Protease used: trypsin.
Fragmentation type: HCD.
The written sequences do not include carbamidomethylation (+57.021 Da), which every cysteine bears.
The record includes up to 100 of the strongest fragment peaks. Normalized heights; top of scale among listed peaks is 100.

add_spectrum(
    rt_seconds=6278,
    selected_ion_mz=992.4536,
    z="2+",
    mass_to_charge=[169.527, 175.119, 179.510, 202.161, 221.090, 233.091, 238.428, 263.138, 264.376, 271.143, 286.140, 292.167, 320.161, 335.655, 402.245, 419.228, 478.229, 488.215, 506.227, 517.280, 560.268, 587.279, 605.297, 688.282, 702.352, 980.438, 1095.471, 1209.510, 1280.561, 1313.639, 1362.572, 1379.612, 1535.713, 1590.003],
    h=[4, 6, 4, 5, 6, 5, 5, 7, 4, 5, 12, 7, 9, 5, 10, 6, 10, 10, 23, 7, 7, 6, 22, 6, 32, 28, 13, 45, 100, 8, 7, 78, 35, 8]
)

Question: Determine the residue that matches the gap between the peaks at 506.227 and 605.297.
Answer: Gap: 99.070 | Match: valine (V) | Residue mass: 99.068

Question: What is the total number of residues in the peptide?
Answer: It has 18 residues.

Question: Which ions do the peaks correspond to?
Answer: 175.119 (y1), 402.245 (y3), 517.280 (y4), 702.352 (y6), 980.438 (y8), 1095.471 (y9), 1209.510 (y10), 1280.561 (y11), 1379.612 (y12), 1535.713 (y14), 286.140 (b3), 506.227 (b5), 605.297 (b6), 1362.572 (y12-NH3), 488.215 (b5-H2O), 587.279 (b6-H2O), 478.229 (a5), 221.090 (int(YG)), 263.138 (int(VY)), 320.161 (int(VYG)), 419.228 (int(VYGV))

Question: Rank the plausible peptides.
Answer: {"ADVYGVVANDYDANDINR": 0.99}

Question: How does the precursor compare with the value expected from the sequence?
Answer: theoretical_mz=992.4558; error=-2.2 ppm.

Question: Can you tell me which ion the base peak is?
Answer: The ion y11 gives the peak at m/z 1280.561; it corresponds to the last 11 residues (ANDYDANDINR), charge 1+.